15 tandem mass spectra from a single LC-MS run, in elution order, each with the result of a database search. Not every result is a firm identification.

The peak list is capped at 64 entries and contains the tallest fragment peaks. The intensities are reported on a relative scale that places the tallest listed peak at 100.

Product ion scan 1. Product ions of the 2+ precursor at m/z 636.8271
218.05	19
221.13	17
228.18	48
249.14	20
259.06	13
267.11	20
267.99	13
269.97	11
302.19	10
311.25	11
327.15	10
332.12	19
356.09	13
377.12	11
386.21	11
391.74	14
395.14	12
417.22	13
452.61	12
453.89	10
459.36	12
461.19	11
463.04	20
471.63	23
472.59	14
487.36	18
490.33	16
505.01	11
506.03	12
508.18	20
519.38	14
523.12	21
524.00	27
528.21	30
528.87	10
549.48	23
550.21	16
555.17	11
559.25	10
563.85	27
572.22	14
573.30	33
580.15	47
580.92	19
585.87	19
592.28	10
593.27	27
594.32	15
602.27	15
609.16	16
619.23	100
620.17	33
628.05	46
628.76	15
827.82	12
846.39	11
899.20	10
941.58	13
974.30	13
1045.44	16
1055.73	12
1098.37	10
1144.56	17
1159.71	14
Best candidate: INAGHRYENAK
Chance of being right: 0.99
Alternatives: none in contention
Interpreted peaks:
218.05,y2
228.18,b2
332.12,y3
356.09,b4
459.36,y7^2+
461.19,y4
528.21,b9^2+
580.15,y10^2+
628.05,parent-18^2+
941.58,b8
974.30,y8
1045.44,y9

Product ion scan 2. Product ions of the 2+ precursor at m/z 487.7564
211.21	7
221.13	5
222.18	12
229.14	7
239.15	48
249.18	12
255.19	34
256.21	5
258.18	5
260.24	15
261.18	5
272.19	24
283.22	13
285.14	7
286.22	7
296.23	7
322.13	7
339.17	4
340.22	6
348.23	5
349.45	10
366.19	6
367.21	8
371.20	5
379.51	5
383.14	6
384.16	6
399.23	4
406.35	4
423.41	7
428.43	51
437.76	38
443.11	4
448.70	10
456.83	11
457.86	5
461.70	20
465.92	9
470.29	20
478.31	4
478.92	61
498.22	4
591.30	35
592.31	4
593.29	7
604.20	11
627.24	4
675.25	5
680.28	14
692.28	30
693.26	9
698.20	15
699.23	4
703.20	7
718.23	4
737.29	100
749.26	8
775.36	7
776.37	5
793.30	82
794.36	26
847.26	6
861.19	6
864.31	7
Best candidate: none found

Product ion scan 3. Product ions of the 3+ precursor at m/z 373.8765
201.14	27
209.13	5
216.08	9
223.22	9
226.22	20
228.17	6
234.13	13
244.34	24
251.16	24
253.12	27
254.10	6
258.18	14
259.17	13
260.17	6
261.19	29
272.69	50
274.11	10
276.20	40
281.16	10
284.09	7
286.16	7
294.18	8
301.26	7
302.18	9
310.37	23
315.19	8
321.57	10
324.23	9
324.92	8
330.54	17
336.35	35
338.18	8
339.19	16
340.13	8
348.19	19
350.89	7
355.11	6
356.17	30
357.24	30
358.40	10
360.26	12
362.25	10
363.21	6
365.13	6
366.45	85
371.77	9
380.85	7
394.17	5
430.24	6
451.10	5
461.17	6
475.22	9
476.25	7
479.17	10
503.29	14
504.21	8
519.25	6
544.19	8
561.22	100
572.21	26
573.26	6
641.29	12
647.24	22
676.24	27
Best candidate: LHDIPTT[-18.0106]VNK
Chance of being right: 0.45
Alternatives: LHDIPT[-18.0106]TVNK (0.45)
The fragments leave the site open.
Interpreted peaks, assuming the first:
223.22,a2
251.16,b2
261.19,y2
272.69,y5^2+
336.35,y9^3+
338.18,a3
339.19,b6^2+
348.19,b3-18
360.26,y3
380.85,b7^2+
430.24,b8^2+
479.17,b4
544.19,y5
641.29,y6

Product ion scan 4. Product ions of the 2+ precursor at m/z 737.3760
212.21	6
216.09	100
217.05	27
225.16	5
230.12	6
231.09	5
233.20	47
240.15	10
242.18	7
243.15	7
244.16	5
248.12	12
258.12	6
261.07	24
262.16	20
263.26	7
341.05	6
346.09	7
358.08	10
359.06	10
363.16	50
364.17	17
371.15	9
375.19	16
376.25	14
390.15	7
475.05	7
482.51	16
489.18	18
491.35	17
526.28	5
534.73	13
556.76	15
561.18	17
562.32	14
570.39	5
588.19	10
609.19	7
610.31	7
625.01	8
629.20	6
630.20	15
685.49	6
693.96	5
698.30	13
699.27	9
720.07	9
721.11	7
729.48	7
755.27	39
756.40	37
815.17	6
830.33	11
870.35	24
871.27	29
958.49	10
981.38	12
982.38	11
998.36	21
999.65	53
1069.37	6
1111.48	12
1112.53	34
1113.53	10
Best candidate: SQFLQN[+0.9840]GHSVLSR
Chance of being right: 0.90
Alternatives: none in contention
Interpreted peaks:
216.09,b2
346.09,b3-17
358.08,y3-17
363.16,b3
364.17,b3 isotope
375.19,y3
561.18,y5
693.96,y12^2+
698.30,y6
755.27,y7
870.35,y8
981.38,y9-17
998.36,y9
1111.48,y10

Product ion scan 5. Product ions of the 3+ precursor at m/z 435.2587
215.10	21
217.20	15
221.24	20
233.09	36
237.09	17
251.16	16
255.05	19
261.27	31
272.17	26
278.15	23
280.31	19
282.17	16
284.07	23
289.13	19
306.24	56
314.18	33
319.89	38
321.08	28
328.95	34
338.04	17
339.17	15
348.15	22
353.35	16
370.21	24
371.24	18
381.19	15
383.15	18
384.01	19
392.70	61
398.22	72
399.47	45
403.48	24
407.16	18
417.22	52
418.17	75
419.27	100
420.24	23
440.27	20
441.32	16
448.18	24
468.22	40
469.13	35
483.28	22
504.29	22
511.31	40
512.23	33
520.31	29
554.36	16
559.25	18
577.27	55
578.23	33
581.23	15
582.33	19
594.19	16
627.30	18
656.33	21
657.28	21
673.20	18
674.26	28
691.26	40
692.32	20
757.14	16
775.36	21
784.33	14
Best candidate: KVAVLTNGTLMR with an M+1 precursor
Chance of being right: 0.98
Alternatives: none in contention
Interpreted peaks:
282.17,b3-17
289.13,y2-17 or y5^2+
306.24,y2
381.19,b4-17
392.70,b8^2+
398.22,b4
419.27,y3
420.24,y3 isotope
511.31,b5
520.31,y4
559.25,y5-18
577.27,y5
691.26,y6
692.32,y6 isotope

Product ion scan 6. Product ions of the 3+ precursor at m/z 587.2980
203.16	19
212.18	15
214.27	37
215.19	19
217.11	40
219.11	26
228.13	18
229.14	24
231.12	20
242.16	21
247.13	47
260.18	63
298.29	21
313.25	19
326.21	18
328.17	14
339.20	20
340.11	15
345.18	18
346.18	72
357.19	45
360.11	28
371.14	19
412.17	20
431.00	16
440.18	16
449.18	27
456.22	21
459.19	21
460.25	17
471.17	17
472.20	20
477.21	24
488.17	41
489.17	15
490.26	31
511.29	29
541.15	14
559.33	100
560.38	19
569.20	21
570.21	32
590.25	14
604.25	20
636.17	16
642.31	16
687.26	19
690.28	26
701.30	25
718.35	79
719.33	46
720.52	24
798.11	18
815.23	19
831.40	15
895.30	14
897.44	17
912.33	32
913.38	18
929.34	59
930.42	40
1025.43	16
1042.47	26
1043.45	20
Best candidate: KIDMVMINNN[-17.0265]NTELK
Chance of being right: 0.45
Alternatives: KIDMVMINN[-17.0265]NNTELK (0.15); KIDMVMINNNN[-17.0265]TELK (0.10)
The fragments leave the site open.
Interpreted peaks, assuming the first:
214.27,a2
242.16,b2
260.18,y2
339.20,b3-18
357.19,b3
471.17,b4-17
472.20,y4-18
488.17,b4
489.17,b4 isotope
490.26,y4
559.33,a5
604.25,y5
701.30,y6
718.35,b6
719.33,b6 isotope
831.40,b7
929.34,y8
930.42,y8 isotope
1025.43,y9-17
1042.47,y9
1043.45,y9 isotope

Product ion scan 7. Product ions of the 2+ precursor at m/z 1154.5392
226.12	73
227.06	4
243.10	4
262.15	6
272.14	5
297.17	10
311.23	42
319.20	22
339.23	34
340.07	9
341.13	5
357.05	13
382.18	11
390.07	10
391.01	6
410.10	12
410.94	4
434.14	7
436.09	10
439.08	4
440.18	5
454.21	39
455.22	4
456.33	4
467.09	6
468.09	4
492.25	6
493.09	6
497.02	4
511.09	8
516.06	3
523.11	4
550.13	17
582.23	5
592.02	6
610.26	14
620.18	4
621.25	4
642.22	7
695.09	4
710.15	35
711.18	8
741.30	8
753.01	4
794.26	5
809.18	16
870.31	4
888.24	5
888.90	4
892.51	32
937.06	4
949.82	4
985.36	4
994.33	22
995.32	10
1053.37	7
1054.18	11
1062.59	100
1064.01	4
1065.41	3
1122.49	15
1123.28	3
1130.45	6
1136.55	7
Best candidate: AIPGALN[+0.9840]GVMFNQGQVC[+57.0215]C[+57.0215]AGSR
Chance of being right: 0.95
Alternatives: none in contention
Interpreted peaks:
262.15,y2
319.20,y3
339.23,b4
382.18,a5
390.07,y4
410.10,b5
410.94,b5 isotope
523.11,b6
550.13,y5
610.26,a7
620.18,b7-18
710.15,y6
711.18,y6 isotope
794.26,b9
809.18,y7
949.82,y17^2+
985.36,y18^2+
994.33,y9
995.32,y9 isotope
1062.59,y20^2+
1122.49,y10

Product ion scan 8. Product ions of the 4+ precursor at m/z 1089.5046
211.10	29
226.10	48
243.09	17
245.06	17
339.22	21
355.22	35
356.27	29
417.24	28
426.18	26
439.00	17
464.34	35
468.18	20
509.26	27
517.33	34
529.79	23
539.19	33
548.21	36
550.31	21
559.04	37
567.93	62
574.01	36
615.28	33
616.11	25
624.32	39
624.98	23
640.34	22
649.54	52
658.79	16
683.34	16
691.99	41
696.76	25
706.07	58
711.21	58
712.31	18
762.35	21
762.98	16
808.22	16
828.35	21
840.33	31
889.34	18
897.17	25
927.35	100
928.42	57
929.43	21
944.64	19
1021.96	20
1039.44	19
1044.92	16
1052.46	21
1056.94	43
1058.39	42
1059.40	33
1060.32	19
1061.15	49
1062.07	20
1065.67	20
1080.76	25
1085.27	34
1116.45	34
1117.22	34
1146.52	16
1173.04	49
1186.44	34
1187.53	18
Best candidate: LPQEAVNHQETYLNQDELTSHIQAYDEQMSEYMNKR with an M+2 precursor
Chance of being right: 0.75
Alternatives: LPQEAVNHQETYLNQDELTSHIQAYDEQ[+0.9840]MSEYMNKR with an M+1 precursor (0.20)
The 1 Da shift has two readings: isotope or deamidation.
Interpreted peaks, assuming the first:
211.10,b2
339.22,b3
417.24,y3
464.34,y7^2+
468.18,b4
509.26,b9^2+
529.79,y8^2+
539.19,b5
548.21,y4
624.32,b11^2+
711.21,y5
712.31,y5 isotope
762.35,b13^2+
840.33,y6
889.34,b8
897.17,b23^3+ or y14^2+
927.35,y7
928.42,y7 isotope
1021.96,y16^2+
1058.39,y8
1059.40,y8 isotope
1065.67,y17^2+
1116.45,y18^2+
1146.52,b10
1173.04,y19^2+
1186.44,y9
1187.53,y9 isotope

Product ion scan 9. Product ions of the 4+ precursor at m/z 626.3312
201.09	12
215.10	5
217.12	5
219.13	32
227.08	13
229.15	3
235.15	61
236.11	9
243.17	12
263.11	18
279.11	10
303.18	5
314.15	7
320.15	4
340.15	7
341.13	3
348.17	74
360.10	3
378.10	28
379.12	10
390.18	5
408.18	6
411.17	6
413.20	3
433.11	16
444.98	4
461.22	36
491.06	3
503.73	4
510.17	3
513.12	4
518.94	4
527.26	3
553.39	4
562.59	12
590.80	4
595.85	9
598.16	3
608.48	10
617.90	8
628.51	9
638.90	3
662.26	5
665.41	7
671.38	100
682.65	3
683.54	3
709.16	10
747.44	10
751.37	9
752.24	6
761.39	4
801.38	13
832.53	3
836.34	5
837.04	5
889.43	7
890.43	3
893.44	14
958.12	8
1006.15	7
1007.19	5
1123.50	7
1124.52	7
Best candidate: DFDLPELAVHLQPHGAVMIDRK with an M+1 precursor
Chance of being right: 0.95
Alternatives: none in contention
Interpreted peaks:
235.15,a2
263.11,b2
303.18,y2
360.10,b3-18
378.10,b3
379.12,b3 isotope
491.06,b4
562.59,y10^2+
595.85,y16^3+
662.26,y5
671.38,y18^3+
709.16,y19^3+
747.44,y20^3+
751.37,y13^2+
761.39,y6
801.38,y14^2+
832.53,y7
889.43,y8
890.43,y8 isotope
893.44,y16^2+
1006.15,y18^2+
1123.50,y10

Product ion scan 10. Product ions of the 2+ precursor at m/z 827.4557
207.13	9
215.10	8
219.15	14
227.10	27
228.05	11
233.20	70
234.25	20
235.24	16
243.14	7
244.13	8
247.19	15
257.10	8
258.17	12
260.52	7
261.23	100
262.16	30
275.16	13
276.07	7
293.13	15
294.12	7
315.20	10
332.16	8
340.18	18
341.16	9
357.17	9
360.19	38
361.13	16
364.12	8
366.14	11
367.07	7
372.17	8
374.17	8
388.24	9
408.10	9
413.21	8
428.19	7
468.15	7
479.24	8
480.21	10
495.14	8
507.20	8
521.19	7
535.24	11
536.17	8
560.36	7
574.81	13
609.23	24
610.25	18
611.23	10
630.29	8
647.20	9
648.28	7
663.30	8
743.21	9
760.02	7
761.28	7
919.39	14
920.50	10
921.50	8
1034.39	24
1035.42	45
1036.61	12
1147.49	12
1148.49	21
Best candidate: FLVFLN[+0.9840]GAQQFIQK
Chance of being right: 0.95
Alternatives: none in contention
Interpreted peaks:
233.20,a2
243.14,b2-18
257.10,y2-18
258.17,y2-17
261.23,b2
275.16,y2
332.16,a3
360.19,b3
388.24,y3
479.24,a4
507.20,b4
535.24,y4
663.30,y5
919.39,y8
1034.39,y9
1147.49,y10

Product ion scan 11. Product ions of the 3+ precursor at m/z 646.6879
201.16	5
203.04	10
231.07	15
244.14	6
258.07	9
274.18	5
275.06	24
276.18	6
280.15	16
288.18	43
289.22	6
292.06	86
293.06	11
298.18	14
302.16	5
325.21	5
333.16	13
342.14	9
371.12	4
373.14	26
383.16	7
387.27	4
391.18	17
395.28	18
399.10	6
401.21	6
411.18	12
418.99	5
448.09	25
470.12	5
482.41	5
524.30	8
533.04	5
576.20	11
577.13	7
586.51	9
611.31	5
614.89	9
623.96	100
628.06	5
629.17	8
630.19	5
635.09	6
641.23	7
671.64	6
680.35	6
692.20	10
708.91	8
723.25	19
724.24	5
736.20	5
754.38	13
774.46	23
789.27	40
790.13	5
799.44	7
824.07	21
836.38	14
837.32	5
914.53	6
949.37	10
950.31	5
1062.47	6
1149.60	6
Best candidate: YQVMGIPSLLIFKN[+0.9840]GEK
Chance of being right: 0.98
Alternatives: none in contention
Interpreted peaks:
258.07,y2-18
275.06,b2-17
292.06,b2
333.16,y3
373.14,b3-18
391.18,b3
395.28,b7^2+
448.09,y4
576.20,y5
614.89,y11-18^2+
623.96,y11^2+
680.35,y12^2+
692.20,b6
708.91,y13^2+
723.25,y6
724.24,y6 isotope
774.46,y14^2+
789.27,b7
790.13,b7 isotope
824.07,y15^2+
836.38,y7
837.32,y7 isotope
949.37,y8
950.31,y8 isotope
1062.47,y9
1149.60,y10

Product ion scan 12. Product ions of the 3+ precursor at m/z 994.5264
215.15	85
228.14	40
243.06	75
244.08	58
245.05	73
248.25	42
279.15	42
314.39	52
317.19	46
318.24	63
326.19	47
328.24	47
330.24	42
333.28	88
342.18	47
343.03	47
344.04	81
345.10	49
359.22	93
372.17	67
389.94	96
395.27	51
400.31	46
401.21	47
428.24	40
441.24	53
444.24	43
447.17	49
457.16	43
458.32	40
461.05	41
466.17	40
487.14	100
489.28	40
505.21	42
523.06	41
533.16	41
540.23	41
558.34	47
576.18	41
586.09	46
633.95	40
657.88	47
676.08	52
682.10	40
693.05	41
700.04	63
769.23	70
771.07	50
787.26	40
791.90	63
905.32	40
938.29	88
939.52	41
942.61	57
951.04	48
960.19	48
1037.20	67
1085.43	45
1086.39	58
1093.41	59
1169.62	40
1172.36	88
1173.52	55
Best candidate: LTELLQVYHQNGWILSFSSLQQFTK with an M+1 precursor
Chance of being right: 0.90
Alternatives: none in contention
Interpreted peaks:
215.15,b2
248.25,y2
344.04,b3
395.27,y3
457.16,b4
523.06,y4
700.04,y12^2+
791.90,b13^2+
938.29,y8
942.61,y16^2+
1085.43,y9
1172.36,y10
1173.52,y10 isotope

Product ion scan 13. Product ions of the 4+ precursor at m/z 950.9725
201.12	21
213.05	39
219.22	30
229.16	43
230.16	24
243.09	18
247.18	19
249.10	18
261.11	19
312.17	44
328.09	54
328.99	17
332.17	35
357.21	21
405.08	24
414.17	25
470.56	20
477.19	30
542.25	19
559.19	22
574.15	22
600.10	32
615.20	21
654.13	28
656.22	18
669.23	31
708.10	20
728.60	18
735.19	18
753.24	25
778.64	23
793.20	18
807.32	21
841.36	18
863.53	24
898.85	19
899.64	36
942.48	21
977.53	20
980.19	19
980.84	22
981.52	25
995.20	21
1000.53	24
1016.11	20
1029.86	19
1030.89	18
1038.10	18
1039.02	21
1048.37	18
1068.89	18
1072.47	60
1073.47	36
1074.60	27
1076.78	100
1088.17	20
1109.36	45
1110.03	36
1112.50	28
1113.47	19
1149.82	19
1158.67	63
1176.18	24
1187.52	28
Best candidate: LDVFVNNAASGVLRPVMELEETHWDWTMNINAK with an M+1 precursor
Chance of being right: 0.85
Alternatives: none in contention
Interpreted peaks:
201.12,a2 or y2-17
229.16,b2
328.09,b3
332.17,y3
542.25,y5-17
559.19,y5
574.15,b5
977.53,y8
1109.36,y29^3+
1158.67,y30^3+
1187.52,b12

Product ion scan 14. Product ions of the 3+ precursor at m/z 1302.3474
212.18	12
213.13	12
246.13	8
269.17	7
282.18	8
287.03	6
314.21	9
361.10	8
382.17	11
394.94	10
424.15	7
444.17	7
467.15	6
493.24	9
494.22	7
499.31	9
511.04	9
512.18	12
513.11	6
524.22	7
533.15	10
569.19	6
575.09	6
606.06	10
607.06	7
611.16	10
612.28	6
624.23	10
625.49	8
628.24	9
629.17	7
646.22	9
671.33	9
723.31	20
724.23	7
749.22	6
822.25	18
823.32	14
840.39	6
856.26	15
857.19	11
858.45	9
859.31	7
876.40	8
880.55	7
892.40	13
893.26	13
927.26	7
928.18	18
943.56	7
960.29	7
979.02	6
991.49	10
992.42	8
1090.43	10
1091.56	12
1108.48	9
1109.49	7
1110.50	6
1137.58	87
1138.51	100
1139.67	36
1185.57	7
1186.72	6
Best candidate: TTTNDITETNEIPNPDSLVVGQTIVIPIAGQFYDVK with an M+2 precursor
Chance of being right: 0.85
Alternatives: none in contention
Interpreted peaks:
246.13,y2
361.10,y3
524.22,y4
533.15,b5
569.19,y10^2+
628.24,b6-18
646.22,b6
671.33,y5
856.26,y7
858.45,b8-18
876.40,b8
927.26,y8
960.29,b9-17
979.02,b18^2+
1091.56,b10
1137.58,y10

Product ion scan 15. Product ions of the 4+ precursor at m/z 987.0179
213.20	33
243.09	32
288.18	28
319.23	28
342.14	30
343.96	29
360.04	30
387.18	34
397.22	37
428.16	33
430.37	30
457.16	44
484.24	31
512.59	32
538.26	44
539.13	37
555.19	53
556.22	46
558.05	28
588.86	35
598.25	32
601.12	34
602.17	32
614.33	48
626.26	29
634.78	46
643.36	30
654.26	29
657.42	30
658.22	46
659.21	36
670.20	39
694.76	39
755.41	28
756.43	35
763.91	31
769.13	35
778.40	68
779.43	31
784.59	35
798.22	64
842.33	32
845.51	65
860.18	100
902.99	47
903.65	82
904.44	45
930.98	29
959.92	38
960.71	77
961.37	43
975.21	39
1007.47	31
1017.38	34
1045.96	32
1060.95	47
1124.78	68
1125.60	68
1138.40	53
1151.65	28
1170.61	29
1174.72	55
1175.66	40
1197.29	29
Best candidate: LVEN[+0.9840]VSLPVFAVSLGAVESILSYPATMSHAAMPKEER with an M+1 precursor
Chance of being right: 0.55
Alternatives: LVENVSLPVFAVSLGAVESILSYPATMSHAAMPKEER with an M+2 precursor (0.35)
The 1 Da shift has two readings: isotope or deamidation.
Interpreted peaks, assuming the first:
213.20,b2
342.14,b3
457.16,b4
626.26,b6-17
643.36,b6
658.22,y5
756.43,b7
860.18,y7
1124.78,y20^2+
1170.61,b11

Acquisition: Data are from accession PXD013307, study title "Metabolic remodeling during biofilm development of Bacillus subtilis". Taxon: Bacillus subtilis subsp. subtilis NCIB 3610 = ATCC 6051 = DSM 10. Proteins were digested with trypsin. The data were collected using HCD fragmentation. Fragment m/z values are accurate only to about 0.5.